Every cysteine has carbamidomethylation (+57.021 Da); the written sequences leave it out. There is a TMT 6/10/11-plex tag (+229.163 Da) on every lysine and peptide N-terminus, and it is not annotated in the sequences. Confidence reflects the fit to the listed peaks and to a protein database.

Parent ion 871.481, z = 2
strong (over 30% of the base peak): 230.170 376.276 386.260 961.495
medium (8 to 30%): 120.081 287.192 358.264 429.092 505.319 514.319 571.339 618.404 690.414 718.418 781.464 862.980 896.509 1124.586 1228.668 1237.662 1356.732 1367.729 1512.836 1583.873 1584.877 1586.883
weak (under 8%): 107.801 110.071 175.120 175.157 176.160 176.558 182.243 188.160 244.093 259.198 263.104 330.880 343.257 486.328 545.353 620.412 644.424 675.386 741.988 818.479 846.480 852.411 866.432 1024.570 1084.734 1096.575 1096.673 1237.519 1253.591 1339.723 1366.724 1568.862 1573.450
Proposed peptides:
1. GVQGFQDYIEK: confident, 99%
Mods: only the fixed ones; Elemental formula: C74[13C]8H126N16[15N]2O23; Species: Rattus norvegicus; Measured neutral mass: 1740.947 Da; Residues the ladder does not order: none
Assignments: 376.276 [y1], 505.319 [y2], 618.404 [y3], 781.464 [y4], 287.192 [b1], 386.260 [b2], 514.319 [b3], 571.339 [b4], 718.418 [b5], 846.480 [b6], 961.495 [b7], 259.198 [a1], 358.264 [a2], 486.328 [a3], 690.414 [a5], 862.980 [parent-17^2], 244.093 [internal-QD], 120.081 [imm. F], 230.170 [cleaved tag]

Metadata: Taxonomy: Rattus norvegicus. The sample: strain: INS-1E; material: cell lysate; medium: Krebs-Ringer bicarbonate HEPES buffer; multiplexed conditions: high glucose 16.7 mM and low glucose 2.5 mM at 5, 30 and 60 min. Digestion: trypsin. Spectra were acquired on LTQ Orbitrap Elite.